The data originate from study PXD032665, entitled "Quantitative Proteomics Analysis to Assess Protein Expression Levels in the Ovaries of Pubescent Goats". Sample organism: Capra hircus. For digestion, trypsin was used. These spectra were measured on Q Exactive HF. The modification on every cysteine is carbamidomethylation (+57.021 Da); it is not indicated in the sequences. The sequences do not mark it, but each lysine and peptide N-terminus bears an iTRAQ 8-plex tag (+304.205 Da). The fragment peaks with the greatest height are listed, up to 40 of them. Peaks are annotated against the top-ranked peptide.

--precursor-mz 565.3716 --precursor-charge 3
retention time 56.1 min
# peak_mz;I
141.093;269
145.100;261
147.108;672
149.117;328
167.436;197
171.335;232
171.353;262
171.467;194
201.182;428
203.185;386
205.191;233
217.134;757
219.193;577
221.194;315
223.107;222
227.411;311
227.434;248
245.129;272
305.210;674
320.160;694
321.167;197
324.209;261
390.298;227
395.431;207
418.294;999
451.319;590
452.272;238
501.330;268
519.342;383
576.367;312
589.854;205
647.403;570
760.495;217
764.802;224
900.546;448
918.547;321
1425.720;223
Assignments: a1 = 390.298; b1 = 418.294; y1 = 451.319; b3 = 576.367; b4 = 647.403; b5 = 760.495; b7-H2O = 900.546; b7 = 918.547
Interpretation: ISAALGTLVLK - 0.99
Molecular formula: C64[13C]14H140N18[15N]2O20 | Precursor error: -2.0 ppm | Share of listed intensity explained: 27% | Measured neutral mass: 1693.093 Da